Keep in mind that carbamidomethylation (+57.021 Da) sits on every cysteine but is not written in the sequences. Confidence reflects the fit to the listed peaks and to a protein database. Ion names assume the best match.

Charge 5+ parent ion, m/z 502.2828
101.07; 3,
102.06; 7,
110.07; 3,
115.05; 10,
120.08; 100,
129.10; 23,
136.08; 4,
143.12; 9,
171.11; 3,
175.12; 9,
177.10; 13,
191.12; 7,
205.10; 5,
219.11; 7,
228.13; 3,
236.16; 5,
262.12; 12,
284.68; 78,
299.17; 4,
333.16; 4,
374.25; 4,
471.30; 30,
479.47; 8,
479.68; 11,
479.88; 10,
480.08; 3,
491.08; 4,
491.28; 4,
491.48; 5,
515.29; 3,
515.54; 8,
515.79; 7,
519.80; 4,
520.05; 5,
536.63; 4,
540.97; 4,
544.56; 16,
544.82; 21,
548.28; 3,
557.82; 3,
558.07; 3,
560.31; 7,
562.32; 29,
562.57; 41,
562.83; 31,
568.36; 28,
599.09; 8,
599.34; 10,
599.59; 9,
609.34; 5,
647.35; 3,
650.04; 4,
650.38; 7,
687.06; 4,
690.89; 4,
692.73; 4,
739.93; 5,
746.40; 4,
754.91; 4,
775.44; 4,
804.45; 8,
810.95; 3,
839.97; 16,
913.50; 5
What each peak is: 175.12 = y1; 374.25 = y3; 471.30 = y4; 236.16 = y4(2+); 568.36 = y5; 284.68 = y5(2+); 810.95 = y14(2+); 540.97 = y14(3+); 650.04 = y17(3+); 692.73 = y18(3+); 479.47 = y21(5+); 115.05 = b2; 262.12 = b3; 333.16 = b4; 647.35 = b18(3+); 804.45 = b15-17(2+); 143.12 = AV-28 internal; 171.11 = AV internal; 177.10 = GF-28 internal; 191.12 = FA-28 internal; 205.10 = GF internal; 219.11 = FA internal; 228.13 = VQ internal; 299.17 = AVQ internal; 101.07 = Q immonium; 102.06 = E immonium; 120.08 = F immonium; 479.68 = y21(5+) iso1; 479.88 = y21(5+) iso2; 480.08 = y21(5+) iso3; 650.38 = y17(3+) iso1
Proposed peptide: GGFAVQAKKPKRNEIDAEPPAKR, probability 0.90
PTMs: none
Chemical formula: C110H183N35O32
Monoisotopic mass: 2506.3768 Da
Cleavages seen: 10 of 22
Protein match: Ribosome biogenesis protein BRX1 homolog (BRIX1, Q8TDN6)
Protein positions: 10-32
Taxon: Homo sapiens
Precursor neutral mass: 2506.378 Da

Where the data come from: The biological material was derived from Homo sapiens. Sample details: strain: K562; material: nuclear fraction; extract: total protein; method: nanoLC-MS/MS Q Exactive Plus, data-dependent; fraction: unfractionated. Proteolysis was carried out with trypsin. Method used for fragmentation: HCD.